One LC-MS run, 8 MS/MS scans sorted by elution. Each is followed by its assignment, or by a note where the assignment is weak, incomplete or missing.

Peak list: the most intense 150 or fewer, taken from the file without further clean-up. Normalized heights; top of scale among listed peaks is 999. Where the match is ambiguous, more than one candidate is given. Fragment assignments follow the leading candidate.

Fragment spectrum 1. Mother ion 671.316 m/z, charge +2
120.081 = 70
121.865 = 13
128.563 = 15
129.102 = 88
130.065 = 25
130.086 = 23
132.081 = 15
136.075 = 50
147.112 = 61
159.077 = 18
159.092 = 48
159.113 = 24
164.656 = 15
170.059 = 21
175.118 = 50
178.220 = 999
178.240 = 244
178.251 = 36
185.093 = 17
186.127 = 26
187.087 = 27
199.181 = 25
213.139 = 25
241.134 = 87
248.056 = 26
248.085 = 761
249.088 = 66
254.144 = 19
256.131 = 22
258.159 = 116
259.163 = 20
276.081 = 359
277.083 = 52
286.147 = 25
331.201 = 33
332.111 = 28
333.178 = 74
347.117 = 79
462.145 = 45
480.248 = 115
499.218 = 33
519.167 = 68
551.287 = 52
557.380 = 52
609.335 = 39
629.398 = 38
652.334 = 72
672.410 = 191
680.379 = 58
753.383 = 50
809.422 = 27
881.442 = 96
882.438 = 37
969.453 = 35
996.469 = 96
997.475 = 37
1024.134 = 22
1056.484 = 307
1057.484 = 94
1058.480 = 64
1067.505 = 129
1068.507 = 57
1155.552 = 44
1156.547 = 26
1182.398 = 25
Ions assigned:
136.075  Y immonium
159.092  W immonium
175.118  y1
258.159  a2
259.163  a2 M+1
609.335  y5
680.379  y6
809.422  y7
969.453  y8
1056.484  y9
1057.484  y9 M+1
1058.480  y9 M+2
1155.552  y10
1156.547  y10 M+1
Suggested sequence: WVSC[+57.0215]EAGTYIR (highly likely)

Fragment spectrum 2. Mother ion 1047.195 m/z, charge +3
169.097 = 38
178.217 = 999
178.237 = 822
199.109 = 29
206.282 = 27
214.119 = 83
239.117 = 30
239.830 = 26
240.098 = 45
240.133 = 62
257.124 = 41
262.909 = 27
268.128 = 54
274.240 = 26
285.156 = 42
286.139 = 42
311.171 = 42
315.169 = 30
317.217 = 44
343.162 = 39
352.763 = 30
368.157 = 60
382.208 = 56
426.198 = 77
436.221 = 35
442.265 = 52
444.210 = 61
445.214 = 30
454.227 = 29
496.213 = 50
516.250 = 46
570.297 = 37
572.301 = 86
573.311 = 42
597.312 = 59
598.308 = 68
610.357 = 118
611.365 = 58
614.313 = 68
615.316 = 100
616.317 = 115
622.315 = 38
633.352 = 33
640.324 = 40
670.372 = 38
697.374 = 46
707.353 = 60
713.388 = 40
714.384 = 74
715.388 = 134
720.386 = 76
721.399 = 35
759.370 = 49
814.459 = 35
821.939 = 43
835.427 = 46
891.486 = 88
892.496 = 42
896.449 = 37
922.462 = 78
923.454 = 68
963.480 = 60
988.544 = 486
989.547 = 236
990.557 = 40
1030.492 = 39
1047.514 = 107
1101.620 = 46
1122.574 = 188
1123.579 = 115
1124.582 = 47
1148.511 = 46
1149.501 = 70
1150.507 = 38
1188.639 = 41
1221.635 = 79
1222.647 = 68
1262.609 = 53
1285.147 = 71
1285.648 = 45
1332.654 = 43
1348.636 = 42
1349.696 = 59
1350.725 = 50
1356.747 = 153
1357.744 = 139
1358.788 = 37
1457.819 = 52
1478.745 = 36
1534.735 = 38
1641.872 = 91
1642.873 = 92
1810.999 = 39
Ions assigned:
199.109  b2
268.128  b3-18
286.139  b3
317.217  y3
426.198  b5-18
444.210  b5
445.214  b5 M+1
572.301  b6
616.317  y7-17
633.352  y7
720.386  y8
759.370  b14-17^2
922.462  y9
1122.574  y11
1123.579  y11 M+1
1124.582  y11 M+2
1221.635  y12
1222.647  y12 M+1
1332.654  y13-17
1349.696  y13
1534.735  b14
Suggested sequence: TPSSAKPPQQQQQQQQQVSLW[+15.9949]SSASAAVK (about even)

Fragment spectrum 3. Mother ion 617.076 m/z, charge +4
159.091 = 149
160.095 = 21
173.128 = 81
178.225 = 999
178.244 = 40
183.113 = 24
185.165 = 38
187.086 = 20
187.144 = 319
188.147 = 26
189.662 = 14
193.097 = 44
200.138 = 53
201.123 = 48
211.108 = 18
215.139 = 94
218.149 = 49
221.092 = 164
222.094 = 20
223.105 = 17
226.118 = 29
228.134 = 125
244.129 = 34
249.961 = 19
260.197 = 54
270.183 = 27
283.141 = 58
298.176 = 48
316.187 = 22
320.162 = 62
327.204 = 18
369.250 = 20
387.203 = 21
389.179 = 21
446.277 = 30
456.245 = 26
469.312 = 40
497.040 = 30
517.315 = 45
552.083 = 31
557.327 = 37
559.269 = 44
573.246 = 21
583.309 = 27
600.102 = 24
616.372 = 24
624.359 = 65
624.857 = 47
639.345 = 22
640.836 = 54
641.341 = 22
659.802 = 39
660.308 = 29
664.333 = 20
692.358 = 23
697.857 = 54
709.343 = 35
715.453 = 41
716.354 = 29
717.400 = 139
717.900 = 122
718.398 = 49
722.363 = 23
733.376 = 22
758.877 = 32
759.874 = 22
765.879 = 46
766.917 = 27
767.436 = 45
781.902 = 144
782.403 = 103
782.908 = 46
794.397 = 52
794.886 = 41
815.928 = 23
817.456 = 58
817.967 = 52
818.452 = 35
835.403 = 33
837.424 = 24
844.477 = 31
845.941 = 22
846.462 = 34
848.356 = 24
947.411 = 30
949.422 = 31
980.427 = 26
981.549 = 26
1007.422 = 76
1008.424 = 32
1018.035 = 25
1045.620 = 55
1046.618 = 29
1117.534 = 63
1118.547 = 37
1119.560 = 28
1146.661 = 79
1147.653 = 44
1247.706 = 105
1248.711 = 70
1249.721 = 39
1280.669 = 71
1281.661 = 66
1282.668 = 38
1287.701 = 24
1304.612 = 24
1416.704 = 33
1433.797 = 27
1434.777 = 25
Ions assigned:
159.091  W immonium
160.095  W immonium M+1
193.097  a2
221.092  b2
222.094  b2 M+1
260.197  y2
270.183  internal GVI
283.141  internal PAN
320.162  b3
327.204  internal VIN
446.277  y3
456.245  internal INLD
517.315  y4
583.309  y10-18^2
640.836  y11^2
641.341  y11^2 M+1
697.857  y12^2
715.453  y6
733.376  y13^2
781.902  y14^2
782.403  y14^2 M+1
782.908  y14^2 M+2
837.424  y15-17^2
845.941  y15^2
981.549  y8
1280.669  y11
1281.661  y11 M+1
1282.668  y11 M+2
Suggested sequence: YGVINLDKPANPSS[+27.9949]HEVVAWIK (about even); else YGVINLDKPANPS[+27.9949]SHEVVAWIK (about even)
The fragments leave the site open.

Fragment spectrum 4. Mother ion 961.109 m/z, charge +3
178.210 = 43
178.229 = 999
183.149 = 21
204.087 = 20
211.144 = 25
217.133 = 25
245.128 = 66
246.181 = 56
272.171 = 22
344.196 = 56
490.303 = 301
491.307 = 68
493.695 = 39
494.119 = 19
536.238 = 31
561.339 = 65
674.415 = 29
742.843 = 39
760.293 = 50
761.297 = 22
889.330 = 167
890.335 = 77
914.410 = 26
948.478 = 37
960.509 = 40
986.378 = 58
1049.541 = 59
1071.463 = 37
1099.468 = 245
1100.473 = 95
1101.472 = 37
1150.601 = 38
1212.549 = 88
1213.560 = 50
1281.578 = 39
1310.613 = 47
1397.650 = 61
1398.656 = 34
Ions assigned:
183.149  internal PI-28
211.144  internal PI
217.133  internal PF-28
245.128  internal PF
246.181  y2
344.196  internal PFV
490.303  y4
491.307  y4 M+1
493.695  b9^2
561.339  y5
674.415  y6
742.843  b14^2
760.293  b7
761.297  b7 M+1
889.330  b8
890.335  b8 M+1
948.478  y17^2
986.378  b9
1049.541  y9
1099.468  b10
1100.473  b10 M+1
1101.472  b10 M+2
1150.601  y10
1212.549  b11
1213.560  b11 M+1
1281.578  b12-18
1310.613  y11
1397.650  y12
1398.656  y12 M+1
Suggested sequence: ADAYSHDEPIISNASC[+57.0215]TTNC[+57.0215]LAPFVK (almost certain)

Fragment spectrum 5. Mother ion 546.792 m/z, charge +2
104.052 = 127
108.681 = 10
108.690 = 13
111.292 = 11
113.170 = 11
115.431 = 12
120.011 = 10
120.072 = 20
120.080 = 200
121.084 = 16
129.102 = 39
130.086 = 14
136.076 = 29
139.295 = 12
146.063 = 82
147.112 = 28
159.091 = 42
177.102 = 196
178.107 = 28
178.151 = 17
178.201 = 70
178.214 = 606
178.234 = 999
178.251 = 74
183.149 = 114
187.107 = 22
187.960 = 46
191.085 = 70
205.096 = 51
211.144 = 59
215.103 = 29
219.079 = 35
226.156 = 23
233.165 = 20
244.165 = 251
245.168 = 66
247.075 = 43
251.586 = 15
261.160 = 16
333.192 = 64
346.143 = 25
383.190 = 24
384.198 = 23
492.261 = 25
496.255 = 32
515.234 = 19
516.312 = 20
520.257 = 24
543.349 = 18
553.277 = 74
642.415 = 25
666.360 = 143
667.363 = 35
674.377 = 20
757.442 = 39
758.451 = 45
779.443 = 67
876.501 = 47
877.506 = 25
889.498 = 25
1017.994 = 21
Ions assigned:
104.052  M immonium
120.080  F immonium
121.084  F immonium M+1
129.102  y1-18
130.086  y1-17
147.112  y1
177.102  a2
178.107  a2 M+1
205.096  b2
226.156  y2-18
244.165  y2
245.168  y2 M+1
346.143  internal MDV
543.349  y5
642.415  y6
757.442  y7
Suggested sequence: GFMDVVSIPK (highly likely)

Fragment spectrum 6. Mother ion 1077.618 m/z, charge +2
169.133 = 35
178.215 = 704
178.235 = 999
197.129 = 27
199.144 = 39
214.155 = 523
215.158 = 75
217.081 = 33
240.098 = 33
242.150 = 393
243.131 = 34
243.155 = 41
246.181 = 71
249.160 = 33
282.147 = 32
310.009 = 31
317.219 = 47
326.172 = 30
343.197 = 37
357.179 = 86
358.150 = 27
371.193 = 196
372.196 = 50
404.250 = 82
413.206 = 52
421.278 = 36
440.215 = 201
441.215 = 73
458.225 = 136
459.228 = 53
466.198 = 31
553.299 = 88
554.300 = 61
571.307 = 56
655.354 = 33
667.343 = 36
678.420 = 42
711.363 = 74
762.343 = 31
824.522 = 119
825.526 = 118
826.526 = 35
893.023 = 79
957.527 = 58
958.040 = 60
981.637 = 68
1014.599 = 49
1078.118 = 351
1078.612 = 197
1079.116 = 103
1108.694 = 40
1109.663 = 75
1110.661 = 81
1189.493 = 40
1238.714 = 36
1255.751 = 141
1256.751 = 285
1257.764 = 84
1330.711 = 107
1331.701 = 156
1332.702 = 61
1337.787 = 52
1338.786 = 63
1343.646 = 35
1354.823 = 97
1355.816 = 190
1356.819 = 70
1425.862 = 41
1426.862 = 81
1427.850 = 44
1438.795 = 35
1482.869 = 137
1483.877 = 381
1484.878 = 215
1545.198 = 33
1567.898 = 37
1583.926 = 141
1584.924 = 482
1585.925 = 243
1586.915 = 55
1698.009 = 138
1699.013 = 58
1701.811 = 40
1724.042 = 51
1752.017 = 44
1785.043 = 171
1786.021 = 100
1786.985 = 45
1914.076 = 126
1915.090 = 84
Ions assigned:
214.155  a2
215.158  a2 M+1
242.150  b2
243.155  b2 M+1
246.181  y2
317.219  y3
343.197  a3
371.193  b3
372.196  b3 M+1
404.250  y4
421.278  internal PPLI
440.215  b4-18
441.215  b4-18 M+1
458.225  b4
459.228  b4 M+1
553.299  b5-18
554.300  b5-18 M+1
571.307  b5
711.363  b7-18
824.522  y8
825.526  y8 M+1
826.526  y8 M+2
1108.694  y10
1238.714  y11-17
1255.751  y11
1330.711  b12
1337.787  y12-17
1338.786  y12-17 M+1
1354.823  y12
1425.862  y13
1482.869  y14
1583.926  y15
Suggested sequence: [+57.0215]-ALESLTGAVFQRPPLISAVK (more likely than not)

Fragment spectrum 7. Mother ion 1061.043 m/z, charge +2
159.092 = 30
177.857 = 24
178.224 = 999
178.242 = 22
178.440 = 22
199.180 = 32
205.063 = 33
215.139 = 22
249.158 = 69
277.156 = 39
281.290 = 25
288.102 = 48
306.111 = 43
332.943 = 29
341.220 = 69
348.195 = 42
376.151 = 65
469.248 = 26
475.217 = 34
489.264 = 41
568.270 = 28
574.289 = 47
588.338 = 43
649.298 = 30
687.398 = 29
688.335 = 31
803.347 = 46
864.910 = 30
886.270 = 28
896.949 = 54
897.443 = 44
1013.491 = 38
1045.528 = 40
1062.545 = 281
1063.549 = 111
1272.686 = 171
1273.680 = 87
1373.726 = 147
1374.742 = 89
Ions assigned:
205.063  b2
288.102  b3-18
306.111  b3
376.151  internal PYD
475.217  internal PYDV
489.264  y4
574.289  internal PYDVV
588.338  y5
649.298  b6
687.398  y6
1045.528  y9-17
1272.686  y11
1273.680  y11 M+1
1373.726  y12
Suggested sequence: GM[+15.9949]TLETVTPIPYDVVNDLK (highly likely)

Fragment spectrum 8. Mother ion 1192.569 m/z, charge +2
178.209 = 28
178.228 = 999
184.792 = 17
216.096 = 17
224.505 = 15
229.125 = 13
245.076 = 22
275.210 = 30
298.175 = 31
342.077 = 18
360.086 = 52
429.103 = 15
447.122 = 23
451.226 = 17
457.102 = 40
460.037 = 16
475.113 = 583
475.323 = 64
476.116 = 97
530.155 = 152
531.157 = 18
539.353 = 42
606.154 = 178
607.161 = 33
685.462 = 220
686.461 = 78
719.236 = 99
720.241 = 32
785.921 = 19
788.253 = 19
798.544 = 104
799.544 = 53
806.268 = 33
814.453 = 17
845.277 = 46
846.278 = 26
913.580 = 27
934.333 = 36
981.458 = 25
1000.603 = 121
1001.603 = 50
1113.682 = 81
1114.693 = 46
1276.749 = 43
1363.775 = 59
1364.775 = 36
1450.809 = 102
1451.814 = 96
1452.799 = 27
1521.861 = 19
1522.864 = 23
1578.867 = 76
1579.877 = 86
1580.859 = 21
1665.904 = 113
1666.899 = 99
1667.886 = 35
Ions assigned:
216.096  internal SGA
245.076  internal ED
275.210  y2
298.175  internal PIS
342.077  b3-18
360.086  b3
457.102  b4-18
475.113  b4
475.323  y4
476.116  b4 M+1
539.353  internal PISLK
606.154  b5
607.161  b5 M+1
685.462  y6
686.461  y6 M+1
719.236  b6
720.241  b6 M+1
788.253  b7-18
798.544  y7
799.544  y7 M+1
806.268  b7
845.277  b8-18
846.278  b8-18 M+1
913.580  y8
934.333  b9
1000.603  y9
1001.603  y9 M+1
1113.682  y10
1114.693  y10 M+1
1276.749  y11
1363.775  y12
1364.775  y12 M+1
1450.809  y13
1451.814  y13 M+1
1521.861  y14
1522.864  y14 M+1
1578.867  y15
1579.877  y15 M+1
1665.904  y16
1666.899  y16 M+1
Suggested sequence: C[+39.9949]SEDMLSGASSYISDLPISLKK (more likely than not)

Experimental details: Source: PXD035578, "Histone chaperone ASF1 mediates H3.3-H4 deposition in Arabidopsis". The sample derives from Arabidopsis thaliana. Sample conditions: strain: Col-0; method: IP-MS, 140 min gradient, Orbitrap. Enzyme used for proteolysis: trypsin. Fragment ions were generated by HCD.